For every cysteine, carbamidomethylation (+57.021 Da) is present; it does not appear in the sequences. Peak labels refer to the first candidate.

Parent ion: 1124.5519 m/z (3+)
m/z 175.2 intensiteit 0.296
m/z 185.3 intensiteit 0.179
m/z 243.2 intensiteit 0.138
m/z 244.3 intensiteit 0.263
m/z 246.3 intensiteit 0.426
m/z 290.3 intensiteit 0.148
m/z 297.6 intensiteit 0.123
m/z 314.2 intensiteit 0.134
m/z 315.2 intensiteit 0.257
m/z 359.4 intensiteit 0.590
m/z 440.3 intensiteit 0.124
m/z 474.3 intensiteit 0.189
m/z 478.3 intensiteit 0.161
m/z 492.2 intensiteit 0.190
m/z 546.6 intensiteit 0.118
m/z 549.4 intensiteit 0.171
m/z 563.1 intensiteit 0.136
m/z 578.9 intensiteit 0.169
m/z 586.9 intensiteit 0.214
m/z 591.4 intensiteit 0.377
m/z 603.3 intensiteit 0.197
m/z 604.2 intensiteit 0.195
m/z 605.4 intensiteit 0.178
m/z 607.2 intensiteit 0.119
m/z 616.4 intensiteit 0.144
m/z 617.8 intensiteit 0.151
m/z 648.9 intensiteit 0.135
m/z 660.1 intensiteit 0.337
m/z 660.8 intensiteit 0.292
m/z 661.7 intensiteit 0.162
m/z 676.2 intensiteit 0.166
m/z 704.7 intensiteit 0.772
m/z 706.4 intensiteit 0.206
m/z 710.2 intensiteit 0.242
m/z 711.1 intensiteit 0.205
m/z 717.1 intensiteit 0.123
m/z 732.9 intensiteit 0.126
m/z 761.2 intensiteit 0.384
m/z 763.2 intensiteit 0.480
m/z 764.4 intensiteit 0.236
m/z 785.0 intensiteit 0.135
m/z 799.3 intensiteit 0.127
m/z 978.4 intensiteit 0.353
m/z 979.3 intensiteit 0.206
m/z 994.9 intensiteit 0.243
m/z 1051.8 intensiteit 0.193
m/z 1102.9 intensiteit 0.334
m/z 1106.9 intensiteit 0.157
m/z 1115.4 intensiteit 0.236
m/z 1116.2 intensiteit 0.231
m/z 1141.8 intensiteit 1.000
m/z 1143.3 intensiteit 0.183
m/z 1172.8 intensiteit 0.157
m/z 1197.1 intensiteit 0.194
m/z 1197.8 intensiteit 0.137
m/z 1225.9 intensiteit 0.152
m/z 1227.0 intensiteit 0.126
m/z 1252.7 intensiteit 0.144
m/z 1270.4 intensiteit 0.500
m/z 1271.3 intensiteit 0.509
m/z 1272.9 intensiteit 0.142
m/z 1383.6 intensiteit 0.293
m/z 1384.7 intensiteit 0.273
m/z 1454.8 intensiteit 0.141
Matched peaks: y10 at 1141.8, b7 at 704.7, y3 at 359.4, y11 at 1270.4, y6 at 763.2, y2 at 246.3, b8 at 761.2, b6 at 591.4, y9 at 978.4, y1 at 175.2, y12 at 1383.6, b21^2+ at 994.9, b15^2+ at 710.2, y6 iso1 at 764.4, b13^2+ at 586.9, y9 iso1 at 979.3, y5 at 603.3, b24^2+ at 1197.1, y4 at 474.3, a2 at 185.3, b5 at 478.3, b13 at 1172.8, b23-H2O^2+ at 1106.9, b25^2+ at 1225.9, y13 at 1454.8
Rank 1: VLGAHILGPGAGEM(+15.99)VNEAALALEYGASCEDIAR selected as M+1 [0.40]; else VLGAHILGPGAGEM(+15.99)VN(+0.98)EAALALEYGASCEDIAR [0.40]

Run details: The sample was prepared from Mus musculus. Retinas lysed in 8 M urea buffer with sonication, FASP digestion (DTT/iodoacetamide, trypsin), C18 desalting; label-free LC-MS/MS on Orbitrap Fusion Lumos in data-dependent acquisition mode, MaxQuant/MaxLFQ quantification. Conditions of this sample: material: retina; genotype: RhoP23H/WT heterozygous; health: retinitis pigmentosa model (autosomal dominant). The peptides come from proteins digested with trypsin. Acquisition details: instrument Orbitrap Fusion Lumos, fragmentation HCD. Fragments were measured at unit resolution, so match them within 0.5 m/z.